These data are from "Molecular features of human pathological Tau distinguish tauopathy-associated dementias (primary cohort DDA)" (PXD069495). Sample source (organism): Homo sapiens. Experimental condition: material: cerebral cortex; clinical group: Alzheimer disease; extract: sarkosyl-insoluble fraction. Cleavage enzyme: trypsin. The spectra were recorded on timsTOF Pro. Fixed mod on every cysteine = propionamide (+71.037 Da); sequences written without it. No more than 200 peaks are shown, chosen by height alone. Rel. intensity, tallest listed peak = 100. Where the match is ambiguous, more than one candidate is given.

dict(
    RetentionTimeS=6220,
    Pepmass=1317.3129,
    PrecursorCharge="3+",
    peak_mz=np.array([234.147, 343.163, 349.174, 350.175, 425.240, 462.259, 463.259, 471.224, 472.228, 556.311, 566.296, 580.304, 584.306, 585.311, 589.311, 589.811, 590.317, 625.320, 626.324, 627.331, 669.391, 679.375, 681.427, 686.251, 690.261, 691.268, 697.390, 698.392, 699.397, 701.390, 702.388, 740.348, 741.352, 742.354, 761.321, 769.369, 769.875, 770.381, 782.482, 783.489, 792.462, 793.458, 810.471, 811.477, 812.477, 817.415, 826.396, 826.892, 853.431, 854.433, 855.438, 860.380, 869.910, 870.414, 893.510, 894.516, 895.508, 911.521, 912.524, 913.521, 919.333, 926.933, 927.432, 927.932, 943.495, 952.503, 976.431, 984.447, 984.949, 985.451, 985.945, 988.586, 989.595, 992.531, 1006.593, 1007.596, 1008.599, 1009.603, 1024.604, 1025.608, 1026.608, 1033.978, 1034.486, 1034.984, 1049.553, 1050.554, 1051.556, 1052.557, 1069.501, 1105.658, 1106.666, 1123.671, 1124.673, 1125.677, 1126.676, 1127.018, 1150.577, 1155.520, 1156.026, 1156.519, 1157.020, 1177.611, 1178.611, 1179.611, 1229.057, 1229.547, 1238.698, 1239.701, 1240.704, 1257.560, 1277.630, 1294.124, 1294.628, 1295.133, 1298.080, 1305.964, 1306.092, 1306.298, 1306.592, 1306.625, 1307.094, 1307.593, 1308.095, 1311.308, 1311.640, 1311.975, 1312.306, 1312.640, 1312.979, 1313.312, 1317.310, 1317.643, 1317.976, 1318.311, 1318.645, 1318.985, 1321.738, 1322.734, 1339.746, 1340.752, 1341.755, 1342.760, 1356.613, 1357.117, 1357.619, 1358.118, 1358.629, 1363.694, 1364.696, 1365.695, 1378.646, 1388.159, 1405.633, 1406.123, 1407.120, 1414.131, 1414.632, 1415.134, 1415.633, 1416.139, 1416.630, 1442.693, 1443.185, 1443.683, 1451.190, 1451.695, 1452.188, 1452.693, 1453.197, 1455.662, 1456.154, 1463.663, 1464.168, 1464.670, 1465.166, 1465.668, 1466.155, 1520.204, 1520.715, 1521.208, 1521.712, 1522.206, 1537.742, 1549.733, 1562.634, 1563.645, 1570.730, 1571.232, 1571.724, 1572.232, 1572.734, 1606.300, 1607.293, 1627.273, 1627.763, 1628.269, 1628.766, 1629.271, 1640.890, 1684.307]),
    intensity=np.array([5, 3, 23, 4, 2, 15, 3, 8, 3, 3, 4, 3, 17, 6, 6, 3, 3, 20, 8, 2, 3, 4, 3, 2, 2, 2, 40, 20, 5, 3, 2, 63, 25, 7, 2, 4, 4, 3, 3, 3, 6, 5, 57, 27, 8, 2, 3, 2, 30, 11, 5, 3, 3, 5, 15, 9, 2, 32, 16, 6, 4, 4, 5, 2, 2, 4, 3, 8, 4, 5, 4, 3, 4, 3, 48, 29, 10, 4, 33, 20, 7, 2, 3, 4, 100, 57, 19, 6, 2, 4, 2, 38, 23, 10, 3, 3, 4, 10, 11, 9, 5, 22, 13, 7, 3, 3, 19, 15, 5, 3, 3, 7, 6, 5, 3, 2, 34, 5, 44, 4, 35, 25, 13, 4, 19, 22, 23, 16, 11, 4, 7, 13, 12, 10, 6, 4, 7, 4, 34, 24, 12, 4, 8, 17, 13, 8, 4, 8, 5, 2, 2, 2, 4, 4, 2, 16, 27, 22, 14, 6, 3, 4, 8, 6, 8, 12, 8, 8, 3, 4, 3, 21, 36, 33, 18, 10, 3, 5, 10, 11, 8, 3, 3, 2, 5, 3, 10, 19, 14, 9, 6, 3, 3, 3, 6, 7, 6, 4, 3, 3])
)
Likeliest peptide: EGGVQLLLTIVDTPGFGDAVDNSNCWQPVIDYIDSK [99%]
Modifications: only the fixed ones
Chemical formula: C175H269N43O59S
Calculated monoisotopic mass: 3948.9091 Da
Precursor mass error: +2.0 ppm
Backbone bonds with an ion: 30 of 35
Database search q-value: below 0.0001
Protein match: Septin-7 (SEPTIN7, Q16181)
Protein positions: 102-137
Organism: Homo sapiens
Order taken from the database: E1-V4, G17-D18, S35-K36
Labelled peaks:
- 234.147: y2
- 343.163: b4
- 349.174: y3
- 350.175: y3 13C
- 425.240: PVID internal
- 462.259: y4
- 463.259: y4 13C
- 471.224: b5
- 472.228: b5 13C
- 556.311: a6
- 566.296: b6-H2O
- 580.304: y10-H2O++
- 584.306: b6
- 585.311: b6 13C
- 589.311: y10++
- 589.811: y10++ 13C
- 590.317: y10++ 13C2
- 625.320: y5
- 626.324: y5 13C
- 627.331: y5 13C2
- 669.391: a7
- 679.375: b7-H2O
- 697.390: b7
- 698.392: b7 13C
- 699.397: b7 13C2
- 701.390: PVIDYI internal
- 702.388: PVIDYI internal 13C
- 740.348: y6
- 741.352: y6 13C
- 742.354: y6 13C2
- 769.369: y12++
- 769.875: y12++ 13C
- 770.381: y12++ 13C2
- 782.482: a8
- 792.462: b8-H2O
- 810.471: b8
- 811.477: b8 13C
- 812.477: b8 13C2
- 826.396: y13++
- 826.892: y13++ 13C
- 853.431: y7
- 854.433: y7 13C
- 855.438: y7 13C2
- 869.910: y14++
- 870.414: y14++ 13C
- 893.510: b9-H2O
- 894.516: b9-H2O 13C
- 911.521: b9
- 912.524: b9 13C
- 913.521: b9 13C2
- 926.933: y15++
- 927.432: y15++ 13C
- 927.932: y15++ 13C2
- 952.503: y8
- 984.447: y16++
- 984.949: y16++ 13C
- 985.451: y16++ 13C2
- 985.945: y16++ 13C3
- 1006.593: b10-H2O
- 1007.596: b10-H2O 13C
- 1008.599: b10-H2O 13C2
- 1009.603: b10-H2O 13C3
- 1024.604: b10
- 1025.608: b10 13C
- 1026.608: b10 13C2
- 1033.978: y17++
- 1034.486: y17++ 13C
- 1034.984: y17++ 13C2
- 1049.553: y9
- 1050.554: y9 13C
- 1051.556: y9 13C2
- 1052.557: y9 13C3
- 1069.501: y18++
- 1105.658: b11-H2O
- 1106.666: b11-H2O 13C
- 1123.671: b11
- 1124.673: b11 13C
- 1125.677: b11 13C2
- 1126.676: b11 13C3
- 1155.520: y20++
- 1156.026: y20++ 13C
- 1156.519: y20++ 13C2
- 1157.020: y20++ 13C3
- 1177.611: y10
- 1178.611: y10 13C
- 1179.611: y10 13C2
- 1229.057: y21++
- 1229.547: y21++ 13C
- 1238.698: b12
- 1239.701: b12 13C
- 1240.704: b12 13C2
- 1257.560: y22++
- 1306.092: y23++
- 1306.592: y23++ 13C
- 1307.094: y23++ 13C2
- 1307.593: y23++ 13C3
- 1311.308: prec-H2O+++
- 1311.640: prec-NH3+++
- 1311.975: prec-NH3+++ 13C
- 1312.306: prec-NH3+++ 13C2
- 1312.640: prec-NH3+++ 13C3
- 1317.310: prec+++
- 1317.643: prec+++ 13C
- 1317.976: prec+++ 13C2
- 1318.311: prec+++ 13C3
- 1321.738: b13-H2O
- 1322.734: b13-H2O 13C
- 1339.746: b13
- 1340.752: b13 13C
- 1341.755: b13 13C2
- 1342.760: b13 13C3
- 1356.613: y24++
- 1357.117: y24++ 13C
- 1357.619: y24++ 13C2
- 1358.118: y24++ 13C3
- 1363.694: y11
- 1364.696: y11 13C
- 1365.695: y11 13C2
- 1405.633: y25-NH3++
- 1406.123: y25-NH3++ 13C
- 1414.131: y25++
- 1414.632: y25++ 13C
- 1415.134: y25++ 13C2
- 1415.633: y25++ 13C3
- 1463.663: y26++
- 1464.168: y26++ 13C
- 1464.670: y26++ 13C2
- 1465.166: y26++ 13C3
- 1520.204: y27++
- 1520.715: y12-NH3
- 1521.712: y12-NH3 13C
- 1537.742: y12
- 1570.730: y28++
- 1571.232: y28++ 13C
- 1571.724: y28++ 13C2
- 1572.232: y28++ 13C3
- 1627.273: y29++
- 1627.763: y29++ 13C
- 1628.269: y29++ 13C2
- 1628.766: y29++ 13C3
- 1640.890: b16